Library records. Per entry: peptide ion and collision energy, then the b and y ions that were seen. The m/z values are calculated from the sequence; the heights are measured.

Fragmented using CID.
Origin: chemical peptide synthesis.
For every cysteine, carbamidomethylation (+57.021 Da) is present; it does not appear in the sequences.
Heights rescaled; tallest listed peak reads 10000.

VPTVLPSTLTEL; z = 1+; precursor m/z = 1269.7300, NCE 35
(397.245 100) b4; (510.329 800) b5; (576.324 200) y5; (607.381 200) b6;
(694.413 600) b7; (760.409 10000) y7; (795.461 700) b8; (873.493 3501) y8;
(908.545 2900) b9; (972.561 300) y9; (1009.593 1100) b10; (1073.609 200) y10;
(1138.635 5898) b11; (1170.662 700) y11

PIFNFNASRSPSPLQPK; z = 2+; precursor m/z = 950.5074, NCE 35
(358.213 641) b3; (372.224 385) y3; (427.243 513) y8^2+; (472.255 769) b4;
(485.308 256) y4; (505.293 385) y9^2+; (524.272 385) b9^2+; (548.809 128) y10^2+;
(567.788 256) b10^2+; (582.361 2693) y5; (584.328 385) y11^2+; (616.315 385) b11^2+;
(619.324 1025) b5; (641.349 513) y12^2+; (659.831 897) b12^2+; (669.393 513) y6;
(708.357 769) b13^2+; (714.883 641) y13^2+; (733.367 769) b6; (764.899 2693) b14^2+;
(766.446 2949) y7; (771.905 1025) y14^2+; (804.404 897) b7; (828.928 8335) b15^2+;
(845.439 5386) y15^2+; (853.478 2820) y8; (877.455 2435) b16^2+; (891.436 897) b8;
(901.981 1410) y16^2+; (1009.579 1410) y9; (1047.537 3206) b9; (1096.611 2307) y10;
(1134.569 2693) b10; (1167.648 1282) y11; (1231.622 385) b11; (1281.691 2051) y12;
(1318.654 6152) b12; (1415.707 385) b13; (1428.759 897) y13; (1528.791 3975) b14;
(1542.802 513) y14; (1656.849 10000) b15; (1689.871 256) y15

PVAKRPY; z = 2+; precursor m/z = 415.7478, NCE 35
(182.081 1500) y1; (197.128 2100) b2; (198.634 200) b4^2+; (268.166 700) b3;
(279.134 500) y2; (317.687 600) y5^2+; (325.211 500) b6^2+; (367.221 2200) y6^2+;
(396.261 300) b4; (435.235 800) y3; (552.362 500) b5; (563.330 1400) y4;
(634.367 10000) y5; (649.414 100) b6; (733.436 900) y6

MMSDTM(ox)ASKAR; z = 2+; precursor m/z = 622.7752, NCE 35
(246.156 1250) y2; (263.088 2500) b2; (390.705 1250) y7^2+; (448.219 1250) y8^2+;
(461.283 2500) y4; (465.147 1875) b4; (491.735 10000) y9^2+; (532.320 3125) y5;
(557.255 6250) y10^2+; (566.195 1250) b5; (679.356 1875) y6; (780.403 4375) y7;
(895.430 1875) y8; (982.462 8750) y9; (999.394 1250) b9; (1070.432 625) b10;
(1113.503 1875) y10

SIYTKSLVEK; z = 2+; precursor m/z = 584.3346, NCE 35
(201.123 500) b2; (276.155 300) y2; (364.187 200) b3; (375.224 300) y3;
(402.745 200) y7^2+; (446.761 200) b8^2+; (465.234 400) b4; (484.277 10000) y8^2+;
(488.308 300) y4; (511.282 100) b9^2+; (540.819 500) y9^2+; (575.340 6299) y5;
(680.361 100) b6; (703.435 1300) y6; (793.445 200) b7; (804.483 2200) y7;
(892.514 500) b8; (967.546 3301) y8; (1021.556 600) b9